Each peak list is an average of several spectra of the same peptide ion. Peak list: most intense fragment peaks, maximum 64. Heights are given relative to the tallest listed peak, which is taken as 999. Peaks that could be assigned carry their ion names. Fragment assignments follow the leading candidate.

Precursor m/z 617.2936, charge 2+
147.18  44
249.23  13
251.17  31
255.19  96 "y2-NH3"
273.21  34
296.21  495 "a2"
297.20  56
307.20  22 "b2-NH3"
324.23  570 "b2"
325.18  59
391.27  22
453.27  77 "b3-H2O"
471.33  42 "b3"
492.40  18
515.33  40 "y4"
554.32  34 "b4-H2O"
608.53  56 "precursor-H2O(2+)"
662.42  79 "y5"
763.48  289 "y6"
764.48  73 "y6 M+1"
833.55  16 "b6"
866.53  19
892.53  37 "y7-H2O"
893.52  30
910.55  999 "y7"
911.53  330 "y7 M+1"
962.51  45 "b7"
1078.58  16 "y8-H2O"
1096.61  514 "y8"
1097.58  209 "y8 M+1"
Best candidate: HWFTFNEPR (confidence 0.99)
Modified residues: none
Formula: C59H76N16O14
Calculated monoisotopic mass: 1232.5727 Da
Share of listed intensity explained: 93%
Backbone bonds with an ion: 7 of 8

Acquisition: The biological material was derived from Zea mays. Fragmentation mode: HCD. Fragments were measured at unit resolution, so match them within 0.5 m/z.